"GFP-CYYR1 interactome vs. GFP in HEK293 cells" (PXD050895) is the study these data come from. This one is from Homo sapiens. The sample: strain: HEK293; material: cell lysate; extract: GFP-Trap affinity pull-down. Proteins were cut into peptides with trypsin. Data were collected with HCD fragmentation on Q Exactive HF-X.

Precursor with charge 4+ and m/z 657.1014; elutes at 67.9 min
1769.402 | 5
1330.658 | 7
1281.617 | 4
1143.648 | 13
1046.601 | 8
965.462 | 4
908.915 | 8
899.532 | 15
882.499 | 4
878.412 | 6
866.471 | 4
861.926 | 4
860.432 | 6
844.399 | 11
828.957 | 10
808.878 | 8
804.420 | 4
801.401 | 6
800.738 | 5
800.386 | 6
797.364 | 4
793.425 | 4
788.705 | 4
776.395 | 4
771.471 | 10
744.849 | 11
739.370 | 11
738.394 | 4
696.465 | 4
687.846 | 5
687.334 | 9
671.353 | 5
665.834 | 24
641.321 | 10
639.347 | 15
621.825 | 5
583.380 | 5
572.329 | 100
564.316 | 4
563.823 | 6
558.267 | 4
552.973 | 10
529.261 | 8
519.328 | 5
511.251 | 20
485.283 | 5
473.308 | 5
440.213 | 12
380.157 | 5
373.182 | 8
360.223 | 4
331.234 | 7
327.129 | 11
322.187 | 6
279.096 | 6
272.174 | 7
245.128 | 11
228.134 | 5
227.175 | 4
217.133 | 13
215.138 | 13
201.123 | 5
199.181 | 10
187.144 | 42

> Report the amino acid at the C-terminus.
That is arginine (R).

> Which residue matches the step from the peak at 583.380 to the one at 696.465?
The interval measures 113.085 and matches leucine or isoleucine (L/I), residue mass 113.084.

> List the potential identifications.
1) IIKEVLLEAQDMAVRDHNVEFR (99%)

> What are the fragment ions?
| m/z | ion |
|---|---|
| 199.181 | a2 |
| 227.175 | b2 |
| 322.187 | y2 |
| 583.380 | b5 |
| 621.825 | y10++ |
| 687.334 | y11++ |
| 696.465 | b6 |
| 744.849 | y12++ |
| 800.386 | y13-NH3++ |
| 801.401 | y6 |
| 808.878 | y13++ |
| 844.399 | y14++ |
| 908.915 | y15++ |
| 965.462 | y16++ |
Apparently also in the isolation window: AVPFQNAILNVK (2+, m/z 657.38): y3 360.223, y4 473.308, y7 771.471, y8 899.532, y9 1046.601, y10 1143.648